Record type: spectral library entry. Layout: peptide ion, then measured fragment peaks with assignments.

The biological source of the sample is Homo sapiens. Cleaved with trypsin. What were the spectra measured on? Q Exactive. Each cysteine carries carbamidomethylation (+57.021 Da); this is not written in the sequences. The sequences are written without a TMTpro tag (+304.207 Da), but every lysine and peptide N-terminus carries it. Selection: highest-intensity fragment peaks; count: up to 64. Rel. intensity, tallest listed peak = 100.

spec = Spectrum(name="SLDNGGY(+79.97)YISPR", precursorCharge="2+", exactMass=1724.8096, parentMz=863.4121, peaks=[(1570.695, 90), (1564.678, 100), (1552.675, 27), (1546.656, 27), (1490.728, 22), (1484.713, 14), (1472.718, 19), (1466.698, 21), (1454.653, 11, "b10"), (1451.581, 11), (1436.640, 18, "b10-18"), (1421.606, 8), (1398.555, 62), (1380.521, 8), (1367.618, 13, "b9"), (1334.575, 12, "y11"), (1318.588, 7), (1283.489, 5), (1279.533, 7), (1254.531, 10, "b8"), (1221.490, 12, "y10"), (1172.460, 36), (1166.449, 8), (1106.465, 47, "y9"), (1091.476, 9, "b7"), (1089.437, 6, "y9-17"), (1086.488, 6), (1037.412, 8), (1026.495, 5), (992.422, 9, "y8"), (957.444, 6), (930.893, 77), (922.387, 11), (890.911, 46), (881.904, 5), (854.834, 23), (854.403, 65, "precursor-18^2+"), (841.842, 32), (834.945, 26), (823.428, 82), (814.422, 40, "precursor-98^2+"), (794.962, 65), (794.381, 6), (785.410, 16), (780.965, 18), (768.310, 11), (759.304, 4), (756.899, 4), (745.428, 70), (734.401, 5, "b4"), (716.917, 12), (699.781, 17), (666.324, 6), (652.888, 9), (620.356, 20, "b3"), (602.364, 7), (586.734, 11), (582.251, 9), (535.282, 6), (520.833, 4), (392.245, 7, "b1"), (359.203, 7, "y3"), (328.140, 14), (303.176, 15)])
Estimated confidence: very likely